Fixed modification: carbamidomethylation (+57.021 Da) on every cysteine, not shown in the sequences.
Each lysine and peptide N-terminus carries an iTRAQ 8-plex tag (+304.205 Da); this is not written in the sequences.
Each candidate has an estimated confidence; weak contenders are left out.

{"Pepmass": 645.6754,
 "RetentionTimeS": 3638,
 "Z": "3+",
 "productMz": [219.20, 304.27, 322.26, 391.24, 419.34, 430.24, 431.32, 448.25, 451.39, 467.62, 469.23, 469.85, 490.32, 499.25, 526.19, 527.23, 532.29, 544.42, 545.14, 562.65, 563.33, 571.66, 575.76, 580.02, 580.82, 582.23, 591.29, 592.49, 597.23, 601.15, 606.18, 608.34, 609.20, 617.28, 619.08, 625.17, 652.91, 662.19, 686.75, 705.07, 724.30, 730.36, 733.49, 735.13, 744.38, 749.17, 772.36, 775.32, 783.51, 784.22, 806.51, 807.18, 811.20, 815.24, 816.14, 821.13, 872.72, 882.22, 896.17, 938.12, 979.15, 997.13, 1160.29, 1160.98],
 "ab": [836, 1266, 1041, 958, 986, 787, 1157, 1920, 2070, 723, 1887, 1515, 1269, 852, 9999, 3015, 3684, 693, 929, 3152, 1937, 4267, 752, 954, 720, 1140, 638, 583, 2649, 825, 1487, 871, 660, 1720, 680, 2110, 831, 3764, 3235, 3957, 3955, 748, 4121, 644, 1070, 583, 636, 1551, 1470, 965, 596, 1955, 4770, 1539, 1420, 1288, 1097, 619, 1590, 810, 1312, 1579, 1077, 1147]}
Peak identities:
391.24,y3
448.25,y4
563.33,y5
662.19,y6
775.32,y7
469.85,y8++
733.49,b4
686.75,b9++
744.38,b10++
430.24,y4-H2O
545.14,y5-H2O
571.66,b7-H2O++
606.18,a3
Possible identities:
- VETVYTYLVDGESR | 90%
Modified residues: only the fixed ones; Theoretical neutral mass: 1933.9940 Da; Bonds covered: 7 of 13; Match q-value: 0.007; Protein: cGMP-dependent 3',5'-cyclic phosphodiesterase (Pde2a, Q01062); Location: 69-82; Residues whose order the peaks leave open: V1-V4, Y5-T6, E12-R14

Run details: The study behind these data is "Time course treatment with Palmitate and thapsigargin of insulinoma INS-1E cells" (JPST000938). Sample source (organism): Rattus rattus. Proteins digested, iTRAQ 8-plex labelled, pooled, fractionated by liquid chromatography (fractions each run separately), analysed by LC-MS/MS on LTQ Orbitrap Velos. Sample conditions: material: INS-1E insulinoma cells; strain: INS-1E. The protease here was trypsin. MS instrument: LTQ Orbitrap Velos | fragmentation: CID. Low-resolution MS/MS; allow 0.5 m/z on fragment masses.